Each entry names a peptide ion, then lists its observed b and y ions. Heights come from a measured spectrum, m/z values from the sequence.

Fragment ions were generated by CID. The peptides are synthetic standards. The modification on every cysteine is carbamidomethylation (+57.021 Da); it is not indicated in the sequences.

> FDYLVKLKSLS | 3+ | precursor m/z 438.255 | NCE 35
[
(219.134,0.010) "y2"
(263.103,0.170) "b2"
(274.176,0.020) "y5^2"
(338.224,0.060) "y6^2"
(387.758,0.050) "y7^2"
(426.166,0.080) "b3"
(444.300,0.040) "y8^2"
(504.300,0.020) "b8^2"
(525.832,0.950) "y9^2"
(539.250,0.060) "b4"
(547.345,0.150) "y5"
(583.345,1.000) "y10^2"
(604.358,0.090) "b10^2"
(638.318,0.040) "b5"
(675.440,0.070) "y6"
(774.508,0.060) "y7"
]

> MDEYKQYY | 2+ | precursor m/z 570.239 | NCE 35
[
(182.081,0.159) "y1"
(247.075,0.305) "b2"
(345.145,0.366) "y2"
(376.117,0.122) "b3"
(398.171,0.098) "b6^2"
(473.203,0.037) "y3"
(479.702,1.000) "b7^2"
(504.719,0.049) "y7^2"
(539.181,0.085) "b4"
(601.298,0.037) "y4"
(667.276,0.024) "b5"
(764.361,0.061) "y5"
(795.334,0.683) "b6"
(893.404,0.061) "y6"
(958.398,0.427) "b7"
(1008.431,0.037) "y7"
]

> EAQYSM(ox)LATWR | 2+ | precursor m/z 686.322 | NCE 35
[
(329.146,0.090) "b3"
(361.198,0.360) "y2"
(397.205,0.010) "y6^2"
(462.246,1.000) "y3"
(492.209,0.070) "b4"
(522.253,0.050) "y8^2"
(533.283,0.450) "y4"
(579.241,0.050) "b5"
(586.282,0.190) "y9^2"
(621.800,0.050) "y10^2"
(646.367,0.390) "y5"
(726.276,0.070) "b6"
(793.403,0.230) "y6"
(839.360,0.120) "b7"
(880.435,0.520) "y7"
(910.398,0.320) "b8"
(1011.445,0.110) "b9"
(1043.498,0.360) "y8"
(1171.556,0.020) "y9"
(1197.525,0.070) "b10"
]

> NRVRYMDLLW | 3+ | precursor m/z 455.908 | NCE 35
[
(205.097,0.220) "y1"
(271.151,0.040) "b2"
(318.181,0.030) "y2"
(370.220,0.030) "b3"
(431.265,0.010) "y3"
(524.771,0.080) "b8^2"
(548.286,0.010) "y8^2"
(581.313,1.000) "b9^2"
(840.396,0.010) "y6"
]

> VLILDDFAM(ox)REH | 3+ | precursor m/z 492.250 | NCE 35
[
(213.160,0.146) "b2"
(326.244,0.037) "b3"
(403.684,0.024) "y6^2"
(461.198,0.024) "y7^2"
(518.711,0.061) "y8^2"
(575.253,0.244) "y9^2"
(631.795,1.000) "y10^2"
(688.337,0.146) "y11^2"
]

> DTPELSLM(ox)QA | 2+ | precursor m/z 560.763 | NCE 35
[
(217.082,0.082) "b2"
(218.114,0.134) "y2"
(314.135,0.031) "b3"
(365.149,0.474) "y3"
(443.177,0.392) "b4"
(478.233,1.000) "y4"
(565.265,0.804) "y5"
(643.293,0.969) "b6"
(678.349,0.546) "y6"
(756.377,0.227) "b7"
(807.392,0.021) "y7"
(903.413,0.216) "b8"
(904.444,0.392) "y8"
(1031.471,0.041) "b9"
]